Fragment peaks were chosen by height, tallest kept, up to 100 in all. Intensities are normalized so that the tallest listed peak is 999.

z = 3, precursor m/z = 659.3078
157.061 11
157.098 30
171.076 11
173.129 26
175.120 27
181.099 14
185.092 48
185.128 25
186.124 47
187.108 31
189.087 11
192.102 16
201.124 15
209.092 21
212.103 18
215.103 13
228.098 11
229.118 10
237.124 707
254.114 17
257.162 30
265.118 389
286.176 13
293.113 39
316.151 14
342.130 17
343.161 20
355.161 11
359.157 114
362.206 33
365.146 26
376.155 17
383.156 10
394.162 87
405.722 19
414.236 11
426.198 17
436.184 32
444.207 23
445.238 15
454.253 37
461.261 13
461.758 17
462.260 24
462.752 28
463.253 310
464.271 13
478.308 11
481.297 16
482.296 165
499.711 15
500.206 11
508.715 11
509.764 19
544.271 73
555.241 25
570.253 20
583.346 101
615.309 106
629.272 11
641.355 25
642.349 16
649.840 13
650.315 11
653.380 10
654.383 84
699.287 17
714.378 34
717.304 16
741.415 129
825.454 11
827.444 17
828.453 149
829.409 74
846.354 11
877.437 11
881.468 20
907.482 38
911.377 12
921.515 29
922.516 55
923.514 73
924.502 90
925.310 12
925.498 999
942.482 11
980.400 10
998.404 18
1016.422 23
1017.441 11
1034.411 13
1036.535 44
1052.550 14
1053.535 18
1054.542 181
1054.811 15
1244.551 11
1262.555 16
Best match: ESK(+114.04)EEETSIDVAGKPNE (90%)
PTMs: a diglycine remnant of ubiquitin on K3; Calculated mass: 1974.9018 Da; Precursor mass error: -0.1 ppm; Intensity explained: 11%; Source protein: Monocarboxylate transporter 1 (SLC16A1, P53985); Position in protein: 460-476; Neutral mass: 1974.902 Da; Order taken from the database: E1-E5, T7-S8, G13-K14, P15-E17
Assigned peaks: 359.157 [y3]; 544.271 [y5]; 615.309 [y6]; 714.378 [y7]; 829.409 [y8]; 942.482 [y9]; 717.304 [b5]; 846.354 [b6]; 1034.411 [b8]; 1262.555 [b10]; 342.130 [y3-NH3]; 570.253 [b4-H2O]; 699.287 [b5-H2O]; 1016.422 [b8-H2O]; 508.715 [b8-H2O²⁺]; 1244.551 [b10-H2O]; 189.087 [a2]

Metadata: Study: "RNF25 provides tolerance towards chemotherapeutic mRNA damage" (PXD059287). Biological source: Homo sapiens. Conditions of this sample: strain: HAP1; material: cells; dose: 5 µM; time: 4 hours; extract: diGly (ubiquitin remnant) peptide enrichment. Proteolysis was carried out with trypsin. Measured on Q Exactive Plus (HCD).